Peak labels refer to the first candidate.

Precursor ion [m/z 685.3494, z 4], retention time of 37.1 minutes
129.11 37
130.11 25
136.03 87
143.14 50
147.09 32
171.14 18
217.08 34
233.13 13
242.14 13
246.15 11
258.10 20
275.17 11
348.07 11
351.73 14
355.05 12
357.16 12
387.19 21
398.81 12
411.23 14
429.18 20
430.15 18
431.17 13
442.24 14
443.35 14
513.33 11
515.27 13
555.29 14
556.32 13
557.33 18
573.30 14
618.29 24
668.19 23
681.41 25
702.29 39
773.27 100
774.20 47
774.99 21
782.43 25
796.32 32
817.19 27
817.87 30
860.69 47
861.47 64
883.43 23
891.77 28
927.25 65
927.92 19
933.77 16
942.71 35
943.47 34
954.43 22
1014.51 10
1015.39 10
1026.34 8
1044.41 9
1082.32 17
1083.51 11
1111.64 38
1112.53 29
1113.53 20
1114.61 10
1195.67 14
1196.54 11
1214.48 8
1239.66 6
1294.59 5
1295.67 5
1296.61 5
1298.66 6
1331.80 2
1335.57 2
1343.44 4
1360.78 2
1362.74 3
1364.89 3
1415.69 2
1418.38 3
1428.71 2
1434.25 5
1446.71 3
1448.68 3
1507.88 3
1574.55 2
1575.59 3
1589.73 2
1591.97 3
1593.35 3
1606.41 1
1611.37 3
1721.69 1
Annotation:
| m/z | ion |
|---|---|
| 147.09 | y1 |
| 246.15 | y2 |
| 557.33 | y5 |
| 860.69 | y8 |
| 1014.51 | y10 |
| 1111.64 | y11 |
| 1239.66 | y12 |
| 891.77 | y17^2 |
| 927.25 | y18^2 |
| 861.47 | y25^3 |
| 573.30 | b5 |
| 702.29 | b6 |
| 351.73 | b6^2 |
| 1044.41 | b10 |
| 1362.74 | b13 |
| 1296.61 | b25^2 |
| 442.24 | y4-H2O |
| 1415.69 | y14-H2O |
| 355.05 | b3-H2O |
| 555.29 | b5-H2O |
| 129.11 | a1 or y1-H2O |
| 387.19 | b7^2 or y7^2 |
| 773.27 | b7 or y7 |
| 1112.53 | y11 isotope |
Assignment: RSEAEEAIASFNGHKPPGSSEPITVK
Probability: 0.99
PTMs: none
Molecular formula: C118H188N34O41
Monoisotopic mass: 2737.3671 Da
Intensity explained: 39%
Residues the ladder does not order: S2-E5, A7-I8, F11-G13, P17-G18, S19-E21, P22-T24

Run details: Origin (species): Xenopus laevis. The sample: material: egg extract; extract: biotinylated H3.3 N-terminal tail peptide pull-down, streptavidin beads. The digesting enzyme was trypsin. The mass spectrometer used was Orbitrap Fusion, with HCD as the fragmentation method. The fragment scans are low resolution (about ±0.5 m/z).